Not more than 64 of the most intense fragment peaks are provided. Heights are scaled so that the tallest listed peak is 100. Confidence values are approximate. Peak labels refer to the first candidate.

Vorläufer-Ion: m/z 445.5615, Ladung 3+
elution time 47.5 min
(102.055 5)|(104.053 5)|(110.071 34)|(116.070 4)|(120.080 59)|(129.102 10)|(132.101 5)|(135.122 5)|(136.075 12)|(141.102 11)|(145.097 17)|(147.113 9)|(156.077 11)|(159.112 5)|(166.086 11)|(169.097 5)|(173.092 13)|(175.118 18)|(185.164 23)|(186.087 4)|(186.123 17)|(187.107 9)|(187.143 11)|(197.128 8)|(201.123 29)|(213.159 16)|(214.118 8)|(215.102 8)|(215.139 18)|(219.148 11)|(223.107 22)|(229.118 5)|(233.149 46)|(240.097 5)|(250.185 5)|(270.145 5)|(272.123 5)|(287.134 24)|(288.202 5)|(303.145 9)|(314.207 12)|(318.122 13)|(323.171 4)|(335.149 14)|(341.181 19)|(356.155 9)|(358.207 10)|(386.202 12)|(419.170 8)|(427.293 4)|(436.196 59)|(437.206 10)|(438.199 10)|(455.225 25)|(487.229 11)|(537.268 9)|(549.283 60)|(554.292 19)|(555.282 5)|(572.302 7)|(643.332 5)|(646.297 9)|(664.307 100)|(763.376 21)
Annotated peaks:
145.097	a2
159.112	internal-VS-CO
169.097	internal-VS-H2O
173.092	b2
175.118	y1
186.087	internal-AN
186.123	internal-NV-CO
187.107	internal-VS
187.143	internal-LT-CO
197.128	internal-LT-H2O
201.123	internal-DL-CO
214.118	internal-NV
215.102	internal-VD
215.139	internal-LT
229.118	internal-DL
287.134	b3
318.122	y2-NH3
335.149	y2
358.207	a4
386.202	b4
419.170	y3-NH3
436.196	y3
455.225	b5-H2O
549.283	y4
554.292	b6-H2O
555.282	b6-NH3
572.302	b6
646.297	y5-H2O
664.307	y5
763.376	y6
Leading candidate: TANVSVVDLTC[Carbamidomethyl]R
Reliability: 99%
Monoisotopic mass: 1333.6660 Da; Explained intensity: 57%; Bond coverage: 9 of 11; Protein: Glyceraldehyde-3-phosphate dehydrogenase (GAPDH, P04406); Residues the ladder does not order: T1-A2, S5-V6

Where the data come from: Sample source (organism): Homo sapiens. Conditions of this sample: strain: HCA2-hTert; material: primary fibroblasts; genotype: ATG7 knockout; treatment: heavy SILAC labeling (13C6 Arg, 13C6 Lys); time: 2 days of labeling; medium: SILAC MEM with 15% dialyzed FBS; setting: confluent quiescent culture. Fragmentation = HCD.